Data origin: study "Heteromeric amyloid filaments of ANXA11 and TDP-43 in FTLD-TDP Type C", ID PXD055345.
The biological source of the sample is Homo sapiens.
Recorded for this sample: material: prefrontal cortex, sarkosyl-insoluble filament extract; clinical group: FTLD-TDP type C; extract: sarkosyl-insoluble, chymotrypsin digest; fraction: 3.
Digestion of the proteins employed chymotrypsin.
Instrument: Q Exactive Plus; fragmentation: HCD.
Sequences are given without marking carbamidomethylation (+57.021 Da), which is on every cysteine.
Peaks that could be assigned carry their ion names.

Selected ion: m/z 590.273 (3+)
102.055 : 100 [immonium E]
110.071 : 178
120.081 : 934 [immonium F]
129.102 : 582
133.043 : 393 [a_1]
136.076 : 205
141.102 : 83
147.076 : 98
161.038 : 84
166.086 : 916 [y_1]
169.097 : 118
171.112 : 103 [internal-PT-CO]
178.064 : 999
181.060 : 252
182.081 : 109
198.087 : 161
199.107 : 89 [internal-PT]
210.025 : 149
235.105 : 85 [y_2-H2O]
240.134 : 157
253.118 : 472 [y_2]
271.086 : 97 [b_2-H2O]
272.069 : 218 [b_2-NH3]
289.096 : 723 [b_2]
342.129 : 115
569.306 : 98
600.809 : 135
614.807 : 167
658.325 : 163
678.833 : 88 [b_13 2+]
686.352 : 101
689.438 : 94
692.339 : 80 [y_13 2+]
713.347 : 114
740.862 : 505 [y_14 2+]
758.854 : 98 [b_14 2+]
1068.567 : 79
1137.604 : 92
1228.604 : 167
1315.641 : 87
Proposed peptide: CQPTGGKARLTEGCSF - 90%
Modified residues: only the fixed ones | Molecular formula: C72H117N23O25S2